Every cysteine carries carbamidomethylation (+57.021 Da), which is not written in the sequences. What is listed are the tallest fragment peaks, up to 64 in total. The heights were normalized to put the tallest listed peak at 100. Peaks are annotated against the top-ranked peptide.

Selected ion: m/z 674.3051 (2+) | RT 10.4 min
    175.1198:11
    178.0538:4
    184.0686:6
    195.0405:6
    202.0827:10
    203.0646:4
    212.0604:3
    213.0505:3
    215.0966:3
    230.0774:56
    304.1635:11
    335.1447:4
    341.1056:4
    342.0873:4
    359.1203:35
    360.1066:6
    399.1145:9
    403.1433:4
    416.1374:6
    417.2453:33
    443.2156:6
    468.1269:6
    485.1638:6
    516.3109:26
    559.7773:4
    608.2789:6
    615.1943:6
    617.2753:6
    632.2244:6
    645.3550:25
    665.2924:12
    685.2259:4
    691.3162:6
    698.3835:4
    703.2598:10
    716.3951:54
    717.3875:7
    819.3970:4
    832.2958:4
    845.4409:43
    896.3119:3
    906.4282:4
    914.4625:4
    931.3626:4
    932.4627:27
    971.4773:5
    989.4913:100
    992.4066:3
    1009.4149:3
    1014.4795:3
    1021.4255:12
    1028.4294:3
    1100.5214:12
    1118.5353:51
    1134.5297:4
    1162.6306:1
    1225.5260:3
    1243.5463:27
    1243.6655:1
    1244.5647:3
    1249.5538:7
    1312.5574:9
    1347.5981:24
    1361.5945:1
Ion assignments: 175.1198 -> y_1; 304.1635 -> y_2; 417.2453 -> y_3; 516.3109 -> y_4; 645.3550 -> y_5; 716.3951 -> y_6; 845.4409 -> y_7; 932.4627 -> y_8; 989.4913 -> y_9; 1118.5353 -> y_10; 559.7773 -> y_10 2+; 617.2753 -> y_11 2+; 230.0774 -> b_2; 359.1203 -> b_3; 416.1374 -> b_4; 632.2244 -> b_6; 703.2598 -> b_7; 832.2958 -> b_8; 931.3626 -> b_9; 698.3835 -> y_6-H2O; 914.4625 -> y_8-H2O; 971.4773 -> y_9-H2O; 1100.5214 -> y_10-H2O; 608.2789 -> y_11-H2O 2+; 213.0505 -> b_2-NH3; 341.1056 -> b_3-H2O; 342.0873 -> b_3-NH3; 399.1145 -> b_4-NH3; 485.1638 -> b_5-H2O; 615.1943 -> b_6-NH3; 202.0827 -> a_2; 665.2924 -> prec-H2O 2+; 1347.5981 -> prec; 403.1433 -> int(EGSE)
First choice: NDEGSEAEVIER 99%
PTMs: none; Elemental formula: C53H86N16O25; Precursor mass error: +0.5 ppm; Matched intensity: 80%; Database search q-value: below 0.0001; Neutral mass: 1346.596 Da
Looks chimeric with: VDLDSQQEVCR, 2+, precursor 674.81. Ions: 443.2156 -> b_4; 691.3162 -> y_5; 1014.4795 -> b_9; 1134.5297 -> y_9; 1249.5538 -> y_10

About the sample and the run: Experimental condition: organism: Schwanniomyces etchellsii; strain: CECT 11406; material: yeast cells. Digestion was done with trypsin. Instrument of acquisition: TripleTOF 6600+.